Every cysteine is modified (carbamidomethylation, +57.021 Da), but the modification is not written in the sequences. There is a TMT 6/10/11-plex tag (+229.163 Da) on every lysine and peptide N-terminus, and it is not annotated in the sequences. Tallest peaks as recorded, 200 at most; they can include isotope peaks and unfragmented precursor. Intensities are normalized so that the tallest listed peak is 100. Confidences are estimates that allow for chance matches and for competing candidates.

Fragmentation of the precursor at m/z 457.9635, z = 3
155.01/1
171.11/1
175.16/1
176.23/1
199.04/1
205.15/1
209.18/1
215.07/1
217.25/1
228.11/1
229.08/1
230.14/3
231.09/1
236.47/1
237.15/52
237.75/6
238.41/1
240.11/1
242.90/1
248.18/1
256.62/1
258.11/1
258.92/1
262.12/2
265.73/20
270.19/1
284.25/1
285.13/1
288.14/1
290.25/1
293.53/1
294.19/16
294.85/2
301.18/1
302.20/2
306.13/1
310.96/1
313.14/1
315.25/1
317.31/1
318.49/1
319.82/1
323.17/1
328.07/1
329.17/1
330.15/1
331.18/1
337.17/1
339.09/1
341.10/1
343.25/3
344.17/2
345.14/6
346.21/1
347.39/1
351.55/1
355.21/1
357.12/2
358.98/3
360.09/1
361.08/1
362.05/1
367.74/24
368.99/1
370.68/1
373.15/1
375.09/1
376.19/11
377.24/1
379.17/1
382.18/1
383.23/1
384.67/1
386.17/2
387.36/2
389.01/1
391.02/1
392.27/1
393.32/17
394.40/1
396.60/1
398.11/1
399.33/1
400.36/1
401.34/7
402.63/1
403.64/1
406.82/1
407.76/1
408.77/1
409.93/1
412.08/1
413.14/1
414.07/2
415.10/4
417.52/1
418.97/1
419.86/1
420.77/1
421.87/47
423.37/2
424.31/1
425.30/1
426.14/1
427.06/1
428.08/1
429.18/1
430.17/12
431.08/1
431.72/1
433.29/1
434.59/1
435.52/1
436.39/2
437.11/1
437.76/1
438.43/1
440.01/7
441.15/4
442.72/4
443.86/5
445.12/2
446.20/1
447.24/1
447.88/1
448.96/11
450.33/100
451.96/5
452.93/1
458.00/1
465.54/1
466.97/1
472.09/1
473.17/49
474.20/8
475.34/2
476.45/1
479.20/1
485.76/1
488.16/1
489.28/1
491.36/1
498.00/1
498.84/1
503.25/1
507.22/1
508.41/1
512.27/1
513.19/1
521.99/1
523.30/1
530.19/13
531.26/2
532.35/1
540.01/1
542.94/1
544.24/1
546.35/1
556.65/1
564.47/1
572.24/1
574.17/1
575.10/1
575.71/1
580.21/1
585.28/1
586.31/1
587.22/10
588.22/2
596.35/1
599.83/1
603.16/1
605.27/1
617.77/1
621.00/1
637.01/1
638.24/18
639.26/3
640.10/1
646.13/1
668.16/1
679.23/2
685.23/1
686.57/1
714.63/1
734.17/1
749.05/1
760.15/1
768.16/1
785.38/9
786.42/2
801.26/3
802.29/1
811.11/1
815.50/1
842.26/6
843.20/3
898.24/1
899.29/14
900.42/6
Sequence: VLPVFGGPK (very strong)
Modified residues: only the fixed ones
Calculated monoisotopic mass: 1370.8692 Da
Intensity explained: 71%
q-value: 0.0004
Source protein: SR-related and CTD-associated factor 8 (Scaf8, Q6DID3)
Observed mass: 1370.869 Da
Stretches of unproven order: V1-V4
Assigned peaks:
- 376.19: y1
- 473.17: y2
- 237.15: y2²⁺
- 530.19: y3
- 265.73: y3²⁺
- 587.22: y4
- 294.19: y4²⁺
- 367.74: y5²⁺
- 638.24: b4
- 785.38: b5
- 393.32: b5²⁺
- 842.26: b6
- 421.87: b6²⁺
- 899.29: b7
- 450.33: b7²⁺
- 451.96: p-H2O³⁺
- 377.24: y1 iso1
- 474.20: y2 iso1
- 531.26: y3 iso1
- 588.22: y4 iso1
- 639.26: b4 iso1
- 786.42: b5 iso1
- 843.20: b6 iso1
- 900.42: b7 iso1

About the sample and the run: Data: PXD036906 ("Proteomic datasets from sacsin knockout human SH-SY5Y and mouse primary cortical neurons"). This one is from Mus musculus. The protein sample was treated with trypsin for digestion. MS2 fragmentation method: CID. Low-resolution MS/MS; allow 0.5 m/z on fragment masses.